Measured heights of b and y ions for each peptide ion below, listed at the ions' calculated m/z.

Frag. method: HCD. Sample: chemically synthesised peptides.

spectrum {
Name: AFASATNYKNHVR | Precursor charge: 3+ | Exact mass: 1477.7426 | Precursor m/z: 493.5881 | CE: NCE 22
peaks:
175.119 (I=12) "y1"
219.113 (I=178) "b2"
290.150 (I=29) "b3"
377.182 (I=5) "b4"
448.219 (I=5) "b5"
465.749 (I=83) "y7^2+"
516.273 (I=31) "y8^2+"
525.289 (I=8) "y4"
551.791 (I=62) "y9^2+"
595.307 (I=239) "y10^2+"
630.826 (I=1000) "y11^2+"
704.360 (I=48) "y12^2+"
816.448 (I=5) "y6"
}

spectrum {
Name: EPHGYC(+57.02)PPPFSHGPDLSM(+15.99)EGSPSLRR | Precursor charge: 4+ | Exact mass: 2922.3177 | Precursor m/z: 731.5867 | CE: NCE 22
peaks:
175.119 (I=67) "y1"
227.103 (I=62) "b2"
314.698 (I=47) "y5^2+"
364.162 (I=255) "b3"
372.642 (I=48) "b6^2+"
386.725 (I=168) "y7^2+"
421.169 (I=207) "b7^2+"
469.695 (I=152) "b8^2+"
552.270 (I=320) "y15^3+"
581.281 (I=112) "y16^3+"
584.246 (I=56) "b5"
591.755 (I=55) "b10^2+"
624.822 (I=168) "y11^2+"
635.271 (I=47) "b11^2+"
662.655 (I=70) "y18^3+"
682.335 (I=80) "y12^2+"
695.006 (I=115) "y19^3+"
703.801 (I=177) "b12^2+"
730.862 (I=481) "y13^2+"
744.277 (I=158) "b6"
759.372 (I=1000) "y14^2+"
780.700 (I=311) "y21^3+"
827.902 (I=169) "y15^2+"
835.055 (I=60) "y22^3+"
854.062 (I=240) "y23^3+"
871.418 (I=167) "y16^2+"
899.748 (I=141) "y24^3+"
944.952 (I=82) "y17^2+"
993.479 (I=207) "y18^2+"
1042.005 (I=83) "y19^2+"
1090.531 (I=99) "y20^2+"
}

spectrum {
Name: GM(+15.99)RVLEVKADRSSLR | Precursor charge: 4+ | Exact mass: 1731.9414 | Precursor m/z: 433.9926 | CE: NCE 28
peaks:
175.119 (I=45) "y1"
181.086 (I=14) "b3^2+"
205.064 (I=6) "b2"
230.620 (I=23) "b4^2+"
287.163 (I=37) "b5^2+"
288.203 (I=7) "y2"
309.688 (I=114) "y5^2+"
311.514 (I=99) "y8^3+"
334.192 (I=3) "b9^3+"
344.537 (I=1000) "y9^3+"
351.684 (I=52) "b6^2+"
361.165 (I=35) "b3"
367.201 (I=40) "y6^2+"
375.235 (I=14) "y3"
387.551 (I=24) "y10^3+"
401.218 (I=13) "b7^2+"
402.720 (I=859) "y7^2+"
424.568 (I=22) "b11^3+"
425.246 (I=63) "y11^3+"
460.234 (I=123) "b4"
462.267 (I=29) "y4"
465.266 (I=5) "b8^2+"
466.767 (I=932) "y8^2+"
500.784 (I=7) "b9^2+"
510.302 (I=59) "y13^3+"
516.301 (I=436) "y9^2+"
520.284 (I=7) "b14^3+"
558.298 (I=22) "b10^2+"
559.314 (I=12) "y14^3+"
573.318 (I=72) "b5"
580.823 (I=332) "y10^2+"
618.368 (I=8) "y5"
637.365 (I=55) "y11^2+"
702.360 (I=266) "b6"
801.429 (I=45) "b7"
}

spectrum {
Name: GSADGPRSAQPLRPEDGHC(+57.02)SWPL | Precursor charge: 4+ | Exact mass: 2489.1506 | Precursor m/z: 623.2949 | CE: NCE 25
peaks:
132.102 (I=22) "y1"
145.061 (I=159) "b2"
216.098 (I=20) "b3"
229.155 (I=1000) "y2"
331.125 (I=52) "b4"
415.234 (I=51) "y3"
464.218 (I=53) "b10^2+"
610.294 (I=21) "b18^3+"
663.638 (I=63) "b19^3+"
677.304 (I=56) "y11^2+"
692.649 (I=329) "b20^3+"
701.678 (I=76) "y18^3+"
720.685 (I=267) "y19^3+"
754.675 (I=173) "b21^3+"
759.027 (I=317) "y20^3+"
760.384 (I=30) "b15^2+"
782.372 (I=313) "y13^2+"
782.706 (I=409) "y21^3+"
799.356 (I=50) "y6"
799.369 (I=50) "b9"
817.898 (I=52) "b16^2+"
846.402 (I=24) "y14^2+"
846.408 (I=24) "b17^2+"
914.938 (I=45) "b18^2+"
927.428 (I=25) "b10"
1024.481 (I=106) "b11"
}

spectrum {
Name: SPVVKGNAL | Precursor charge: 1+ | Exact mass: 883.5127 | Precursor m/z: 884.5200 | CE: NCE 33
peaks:
185.092 (I=83) "b2"
284.160 (I=1000) "b3"
383.229 (I=420) "b4"
502.298 (I=571) "y5"
511.324 (I=95) "b5"
568.345 (I=217) "b6"
601.367 (I=149) "y6"
753.425 (I=108) "b8"
}

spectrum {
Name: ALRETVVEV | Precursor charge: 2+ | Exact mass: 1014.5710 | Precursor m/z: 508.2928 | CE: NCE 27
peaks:
118.086 (I=202) "y1"
247.129 (I=134) "y2"
286.164 (I=6) "b5^2+"
335.698 (I=33) "b6^2+"
341.230 (I=17) "b3"
346.197 (I=47) "y3"
385.232 (I=41) "b7^2+"
449.753 (I=96) "b8^2+"
470.272 (I=15) "b4"
571.320 (I=42) "b5"
670.388 (I=543) "b6"
769.457 (I=1000) "b7"
831.457 (I=15) "y7"
898.499 (I=541) "b8"
}

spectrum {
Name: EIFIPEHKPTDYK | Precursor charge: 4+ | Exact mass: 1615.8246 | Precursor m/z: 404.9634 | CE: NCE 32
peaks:
147.113 (I=482) "y1"
243.134 (I=27) "b2"
310.176 (I=1000) "y2"
312.155 (I=61) "y5^2+"
372.189 (I=343) "y9^3+"
425.203 (I=77) "y3"
444.732 (I=332) "y7^2+"
509.254 (I=99) "y8^2+"
526.251 (I=64) "y4"
557.780 (I=819) "y9^2+"
623.304 (I=711) "y5"
751.398 (I=207) "y6"
888.457 (I=167) "y7"
1017.500 (I=39) "y8"
}